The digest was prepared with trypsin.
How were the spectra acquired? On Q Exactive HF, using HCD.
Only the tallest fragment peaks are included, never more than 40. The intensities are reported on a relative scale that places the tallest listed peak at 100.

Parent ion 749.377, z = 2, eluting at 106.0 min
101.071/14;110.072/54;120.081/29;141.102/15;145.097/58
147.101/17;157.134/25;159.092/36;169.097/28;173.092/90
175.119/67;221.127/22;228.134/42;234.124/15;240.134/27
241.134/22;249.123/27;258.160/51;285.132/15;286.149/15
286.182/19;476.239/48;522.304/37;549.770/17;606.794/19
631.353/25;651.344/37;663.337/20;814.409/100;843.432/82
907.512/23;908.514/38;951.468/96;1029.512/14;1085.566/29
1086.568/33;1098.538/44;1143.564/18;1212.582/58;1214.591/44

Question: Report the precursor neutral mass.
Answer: First m/z − 1.00728, then × 2: 1496.739 Da.

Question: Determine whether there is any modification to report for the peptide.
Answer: No reportable modification.

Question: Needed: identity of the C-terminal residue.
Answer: R, arginine.

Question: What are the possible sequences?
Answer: TAINFHYEFTVR (secure, 99%)

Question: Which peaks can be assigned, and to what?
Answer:
mz,ion
110.072,immonium H
120.081,immonium F
145.097,a2
173.092,b2
175.119,y1
221.127,FT-CO internal
228.134,IN internal
249.123,FT internal
285.132,FH internal
476.239,y7++
522.304,y4
549.770,y8++
606.794,y9++
651.344,y5
663.337,y10++
814.409,y6
951.468,y7
1098.538,y8
1212.582,y9
Apparently also in the isolation window: WVANWPDAVGQTR, charge 2, m/z 750.37; its peaks: y6 631.353, y8 843.432, y9 1029.512, y11 1214.591